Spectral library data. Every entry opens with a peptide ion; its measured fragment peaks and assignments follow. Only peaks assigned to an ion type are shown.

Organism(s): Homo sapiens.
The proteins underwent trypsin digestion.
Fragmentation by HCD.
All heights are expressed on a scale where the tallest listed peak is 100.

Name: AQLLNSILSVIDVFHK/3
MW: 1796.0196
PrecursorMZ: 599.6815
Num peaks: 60
101.071 3 immonium Q
110.072 12 immonium H
120.081 5 immonium F
129.103 5 y1-18
130.086 3 y1-17
147.113 10 y1
159.113 8 internal SV-28
169.097 3 internal SV-18
172.108 5 a2
173.129 9 internal SI-28
174.088 4 internal NS-28
183.077 48 b2-17
183.113 4 internal SI-18
184.072 4 internal NS-18
187.108 5 internal SV
199.181 19 internal LL-28
200.103 100 b2
201.124 13 internal SI
202.083 12 internal NS
214.155 2 internal QL-28
227.176 14 internal LL
228.135 11 internal LN
229.118 5 internal ID
242.150 2 internal QL
266.161 11 y2-18
284.172 29 y2
285.135 8 internal FH
296.198 5 internal SIL-18
297.156 21 internal LNS-18
313.187 26 b3
314.206 3 internal SIL
315.167 26 internal LNS
328.187 2 internal VID
341.218 8 internal LLN
379.713 5 y6^2+
415.220 2 internal SVID
426.273 4 b4
428.251 17 internal LLNS
431.241 23 y3
472.765 5 y8^2+
499.231 3 internal DVFH
529.307 4 y9^2+
530.309 17 y4
609.334 4 b6-18
610.324 3 b6-17
627.345 10 b6
629.366 3 y11^2+
645.336 31 y5
686.386 3 y12^2+
722.422 3 b7-18
723.403 4 b7-17
740.425 5 b7
758.421 47 y6
857.489 21 y7
926.508 4 y8-18
944.521 72 y8
1057.606 61 y9
1170.689 8 y10
1257.722 10 y11
1371.765 8 y12
Est. probability: 0.99

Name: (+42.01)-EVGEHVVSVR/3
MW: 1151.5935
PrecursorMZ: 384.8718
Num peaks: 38
102.055 10 immonium E
110.071 41 immonium H
144.065 27 a1
158.092 2 y1-17
159.076 5 internal GE-28
171.148 2 internal VV-28
175.118 15 y1
187.071 5 internal GE
187.107 3 internal VS
199.142 1 internal VV
209.139 6 internal HV-28
237.134 6 internal HV
243.133 32 a2
249.098 2 internal EH-18
253.119 3 b2-18
257.161 3 y2-17
267.108 4 internal EH
271.126 3 b2
274.187 3 y2
280.183 1 y5^2+
297.627 5 b5^2+
306.119 9 internal GEH-18
324.129 39 internal GEH
328.149 2 b3
344.190 2 y3-17
348.710 71 y6^2+
361.219 33 y3
404.226 7 y7-18^2+
413.233 6 y7^2+
423.197 15 internal VGEH
432.738 6 y8-18^2+
441.742 100 y8^2+
460.286 89 y4
491.276 15 y9^2+
559.354 62 y5
576.243 3 b5-18
594.250 7 b5
696.411 16 y6
Est. probability: 0.99

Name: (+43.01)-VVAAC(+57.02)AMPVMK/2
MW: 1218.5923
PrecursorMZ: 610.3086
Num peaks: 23
115.087 88 a1
129.103 32 y1-18
130.086 18 y1-17
133.043 13 immonium C(cam)
143.082 80 b1
147.113 28 y1
169.134 16 internal PV-28
171.113 16 internal VA
197.128 34 internal PV
214.155 10 a2
232.075 15 internal AC(+57.02)
242.150 91 b2
278.154 39 y2
303.112 31 internal AAC(+57.02)
313.188 53 b3
328.169 21 internal MPV
374.149 17 internal AAC(+57.02)A
377.222 9 y3
384.223 28 b4
474.276 100 y4
605.316 13 y5
676.355 12 y6
978.455 12 y9
Est. probability: 0.99

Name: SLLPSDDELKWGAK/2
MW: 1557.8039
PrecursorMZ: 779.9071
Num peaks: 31
129.066 2 internal GA
129.102 45 y1-18
130.086 7 y1-17
147.113 9 y1
157.097 7 internal PS-28
159.092 21 immonium W
173.128 81 a2
183.113 4 b2-18
183.148 4 internal LP-28
185.091 6 internal PS
201.123 65 b2
211.144 5 internal LP
245.078 4 internal DE
275.171 8 y3
282.109 4 internal PSD-18
300.119 7 internal PSD
415.145 9 internal PSDD
461.250 23 y4
574.783 15 y10^2+
589.344 8 y5
614.305 6 y11-18^2+
623.306 100 y11^2+
657.275 7 internal PSDDEL
679.855 15 y12^2+
702.433 8 y6
831.468 15 y7
946.490 19 y8
1061.517 7 y9
1062.525 7 y9 iso1
1148.562 20 y10
1245.603 55 y11
Est. probability: 0.99